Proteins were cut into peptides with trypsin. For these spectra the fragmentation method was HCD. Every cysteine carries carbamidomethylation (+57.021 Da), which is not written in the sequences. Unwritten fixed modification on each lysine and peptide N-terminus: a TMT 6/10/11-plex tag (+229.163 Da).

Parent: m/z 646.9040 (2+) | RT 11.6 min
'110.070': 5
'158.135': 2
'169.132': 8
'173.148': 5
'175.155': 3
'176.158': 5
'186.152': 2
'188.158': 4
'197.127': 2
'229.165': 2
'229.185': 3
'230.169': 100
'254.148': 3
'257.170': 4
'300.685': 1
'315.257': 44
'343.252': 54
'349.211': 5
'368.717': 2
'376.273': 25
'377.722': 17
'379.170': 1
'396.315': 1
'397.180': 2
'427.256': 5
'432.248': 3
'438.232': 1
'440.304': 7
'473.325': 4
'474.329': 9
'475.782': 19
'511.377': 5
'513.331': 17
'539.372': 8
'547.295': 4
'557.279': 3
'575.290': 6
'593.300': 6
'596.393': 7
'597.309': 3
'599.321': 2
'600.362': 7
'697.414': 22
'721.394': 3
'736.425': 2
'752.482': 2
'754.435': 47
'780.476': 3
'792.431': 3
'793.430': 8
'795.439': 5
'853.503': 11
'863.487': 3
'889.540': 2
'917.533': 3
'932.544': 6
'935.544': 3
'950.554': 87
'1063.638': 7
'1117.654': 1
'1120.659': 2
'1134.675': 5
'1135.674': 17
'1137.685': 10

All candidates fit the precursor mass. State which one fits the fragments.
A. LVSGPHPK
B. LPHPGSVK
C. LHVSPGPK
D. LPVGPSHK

Best fit: D
Matched b and y ion counts: 6 for A, 8 for B, 6 for C and 17 for D.

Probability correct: 0.99
Fragment assignments: tag ion = 230.169 | y7+ = 950.554 | b1+ = 343.252 | y5+ = 754.435 | a1+ = 315.257 | y1+ = 376.273 | y4+ = 697.414 | y7++ = 475.782 | y5++ = 377.722 | y2+ = 513.331 | y6+ = 853.503 | b3+ = 539.372 | PV-CO internal = 169.132 | y3+ = 600.362 | b2+ = 440.304 | b4+ = 596.393 | PVGPSH internal = 575.290 | y7-H2O+ = 932.544 | a3+ = 511.377 | y4++ = 349.211 | immonium H = 110.070 | y6++ = 427.256 | b6+ = 780.476 | b7+ = 917.533 | PVG internal = 254.148 | y5-H2O+ = 736.425 | PV internal = 197.127 | a7+ = 889.540 | y5-H2O++ = 368.717 | a6+ = 752.482 | GPSH internal = 379.170 | PVGPS internal = 438.232